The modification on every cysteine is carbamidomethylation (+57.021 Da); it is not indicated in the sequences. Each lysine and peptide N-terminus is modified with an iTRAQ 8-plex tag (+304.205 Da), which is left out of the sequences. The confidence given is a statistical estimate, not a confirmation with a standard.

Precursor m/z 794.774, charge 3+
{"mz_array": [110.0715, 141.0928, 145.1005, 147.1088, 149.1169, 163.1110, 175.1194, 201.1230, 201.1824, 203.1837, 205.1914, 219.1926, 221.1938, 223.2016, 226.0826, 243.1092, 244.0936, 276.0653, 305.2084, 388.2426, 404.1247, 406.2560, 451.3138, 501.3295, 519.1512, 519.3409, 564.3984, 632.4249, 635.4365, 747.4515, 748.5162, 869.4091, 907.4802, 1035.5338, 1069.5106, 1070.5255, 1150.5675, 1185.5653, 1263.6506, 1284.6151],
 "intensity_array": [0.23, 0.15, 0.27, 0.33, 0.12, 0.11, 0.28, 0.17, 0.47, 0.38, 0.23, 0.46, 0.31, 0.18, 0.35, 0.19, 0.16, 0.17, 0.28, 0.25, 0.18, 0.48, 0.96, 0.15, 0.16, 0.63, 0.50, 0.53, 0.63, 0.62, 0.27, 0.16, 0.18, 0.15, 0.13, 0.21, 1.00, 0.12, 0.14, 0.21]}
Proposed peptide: TLLDCQDIENQLAIK
How sure: 0.99
Modified residues: only the fixed ones
Theoretical neutral mass: 2381.3086 Da
Matched intensity: 56%
Neutral mass: 2381.300 Da
Identified fragments:
451.31: y1
564.40: y2
635.44: y3
748.52: y4
406.26: b1
519.34: b2
632.42: b3
747.45: b4
907.48: b5
1035.53: b6
1150.57: b7
1263.65: b8
501.33: b2-18
243.11: int NQ
244.09: int QD
276.07: int DC
305.21: intact tag

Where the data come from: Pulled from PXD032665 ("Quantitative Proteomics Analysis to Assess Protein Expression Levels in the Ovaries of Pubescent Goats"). The sample was obtained from Capra hircus. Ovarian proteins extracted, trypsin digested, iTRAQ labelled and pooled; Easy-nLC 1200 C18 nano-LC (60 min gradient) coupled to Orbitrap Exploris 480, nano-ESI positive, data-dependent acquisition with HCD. Experimental condition: strain: Anhui white goat; material: ovary; itraq mix: prepubertal and pubertal ovaries. Enzymatic digestion was performed using trypsin.